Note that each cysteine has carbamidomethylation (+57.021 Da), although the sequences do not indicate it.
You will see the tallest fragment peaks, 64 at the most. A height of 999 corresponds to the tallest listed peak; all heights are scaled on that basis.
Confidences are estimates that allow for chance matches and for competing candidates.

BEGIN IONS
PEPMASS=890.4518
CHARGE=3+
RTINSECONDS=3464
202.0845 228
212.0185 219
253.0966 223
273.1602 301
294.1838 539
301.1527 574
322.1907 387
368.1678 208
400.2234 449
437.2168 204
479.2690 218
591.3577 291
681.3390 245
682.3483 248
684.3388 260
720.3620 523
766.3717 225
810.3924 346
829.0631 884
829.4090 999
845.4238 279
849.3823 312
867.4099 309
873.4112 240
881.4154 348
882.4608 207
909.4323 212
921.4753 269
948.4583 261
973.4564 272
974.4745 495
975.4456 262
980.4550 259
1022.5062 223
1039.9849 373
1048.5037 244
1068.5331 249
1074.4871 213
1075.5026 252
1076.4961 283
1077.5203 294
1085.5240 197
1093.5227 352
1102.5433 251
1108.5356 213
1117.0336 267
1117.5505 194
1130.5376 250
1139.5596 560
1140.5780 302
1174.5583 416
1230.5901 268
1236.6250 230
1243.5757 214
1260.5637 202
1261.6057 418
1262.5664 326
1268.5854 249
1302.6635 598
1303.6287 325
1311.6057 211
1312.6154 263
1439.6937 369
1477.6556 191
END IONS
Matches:
#1 ALHDEEATIIHHYAFSENPTVFK, 0.90
PTMs: none
Theoretical neutral mass: 2668.2922 Da
Bonds covered: 11 of 22
Taxon: Homo sapiens
Fragment assignments: 294.1838 -> y2 +FK; 591.3577 -> y5 +PTV; 921.4753 -> y8 +SEN; 1068.5331 -> y9 +F; 1139.5596 -> y10 +A; 1439.6937 -> y12 +HY; 720.3620 -> y12²⁺; 845.4238 -> y14²⁺ +IH; 1117.0336 -> y19²⁺; 1174.5583 -> y20²⁺ +D; 829.0631 -> y21³⁺ +H; 322.1907 -> b3 +ALH; 437.2168 -> b4 +D; 980.4550 -> b9; 1230.5901 -> b11 +IH; 684.3388 -> b12²⁺ +H; 1039.9849 -> b18²⁺; 1108.5356 -> y19-NH3²⁺; 849.3823 -> b8-H2O; 909.4323 -> b16-H2O²⁺; 1130.5376 -> b20-NH3²⁺

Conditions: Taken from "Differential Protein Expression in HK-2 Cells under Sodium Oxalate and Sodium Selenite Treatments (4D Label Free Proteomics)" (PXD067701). The sample originates from Homo sapiens. Conditions of this sample: strain: HK-2; material: cells; treatment: sodium oxalate. Enzyme used for proteolysis: trypsin. The spectra come from Q Exactive, and fragmentation was by HCD.